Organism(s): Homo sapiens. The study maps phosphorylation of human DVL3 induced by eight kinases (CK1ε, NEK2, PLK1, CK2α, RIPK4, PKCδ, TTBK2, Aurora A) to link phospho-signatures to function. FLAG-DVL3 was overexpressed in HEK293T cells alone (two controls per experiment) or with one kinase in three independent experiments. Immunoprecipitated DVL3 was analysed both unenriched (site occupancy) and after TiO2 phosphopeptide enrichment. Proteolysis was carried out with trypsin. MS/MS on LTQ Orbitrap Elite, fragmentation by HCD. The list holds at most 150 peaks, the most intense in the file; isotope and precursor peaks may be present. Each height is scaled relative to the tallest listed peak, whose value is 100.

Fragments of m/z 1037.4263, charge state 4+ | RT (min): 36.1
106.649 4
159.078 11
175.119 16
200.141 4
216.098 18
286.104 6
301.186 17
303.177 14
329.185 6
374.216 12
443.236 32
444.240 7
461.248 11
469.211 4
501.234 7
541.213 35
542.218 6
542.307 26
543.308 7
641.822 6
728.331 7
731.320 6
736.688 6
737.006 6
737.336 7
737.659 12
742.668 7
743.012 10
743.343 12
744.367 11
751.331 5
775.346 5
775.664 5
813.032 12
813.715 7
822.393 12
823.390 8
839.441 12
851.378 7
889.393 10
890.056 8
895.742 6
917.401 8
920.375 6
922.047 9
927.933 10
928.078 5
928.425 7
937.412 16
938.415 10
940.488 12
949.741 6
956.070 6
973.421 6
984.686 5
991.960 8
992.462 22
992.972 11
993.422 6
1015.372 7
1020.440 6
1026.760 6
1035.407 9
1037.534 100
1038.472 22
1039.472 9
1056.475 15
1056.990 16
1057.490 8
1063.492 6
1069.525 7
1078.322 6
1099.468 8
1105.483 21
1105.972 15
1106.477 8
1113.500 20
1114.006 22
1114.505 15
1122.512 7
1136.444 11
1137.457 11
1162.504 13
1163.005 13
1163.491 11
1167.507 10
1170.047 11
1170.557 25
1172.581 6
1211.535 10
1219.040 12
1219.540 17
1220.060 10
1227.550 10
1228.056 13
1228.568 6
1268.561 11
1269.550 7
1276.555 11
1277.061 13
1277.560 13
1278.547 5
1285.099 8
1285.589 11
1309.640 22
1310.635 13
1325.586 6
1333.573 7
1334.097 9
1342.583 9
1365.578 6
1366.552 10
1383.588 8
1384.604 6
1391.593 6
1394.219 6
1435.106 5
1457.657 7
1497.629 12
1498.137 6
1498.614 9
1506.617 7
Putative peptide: TGGIGDSRPPSFHPHAGGGS[Phospho]QENLDNDTETDS[Phospho]LVS[Phospho]AQR
Certainty: leaning, 70%
Neutral mass: 4145.676 Da
Marked peaks: 175.119 is y1, 303.177 is y2, 374.216 is y3, 541.213 is y4, 920.375 is y7, 1035.407 is y8, 1136.444 is y9, 1366.552 is y11, 159.078 is b2, 216.098 is b3, 329.185 is b4, 501.234 is b6, 744.367 is b8, 1172.581 is b12, 1309.640 is b13, 1105.483 is b22^2+, 1162.504 is b23^2+, 775.346 is b23^3+, 1219.040 is b24^2+, 813.032 is b24^3+, 1276.555 is b25^2+, 851.378 is b25^3+, 1333.573 is b26^2+, 889.393 is b26^3+, 443.236 is y4-98, 542.307 is y5-98, 822.393 is y7-98, 937.412 is y8-98, 469.211 is y8-98^2+, 1167.507 is y10-98, 1268.561 is y11-98, 1383.588 is y12-98, 1497.629 is y13-98, 927.933 is b20-98^2+, 991.960 is b21-98^2+, 1056.475 is b22-98^2+, 1113.500 is b23-98^2+, 1170.047 is b24-98^2+, 1227.550 is b25-98^2+, 301.186 is a4, 444.240 is y4-98 isotope, 542.218 is y4 isotope, 543.308 is y5-98 isotope, 823.390 is y7-98 isotope, 938.415 is y8-98 isotope, 1114.006 is b23-98^2+ isotope, 1114.505 is b23-98^2+ 2nd isotope, 1137.457 is y9 isotope, 1163.005 is b23^2+ isotope, 1170.557 is b24-98^2+ isotope, 1219.540 is b24^2+ isotope, 1228.056 is b25-98^2+ isotope, 1228.568 is b25-98^2+ 2nd isotope, 1277.061 is b25^2+ isotope, 1277.560 is b25^2+ 2nd isotope, 1310.635 is b13 isotope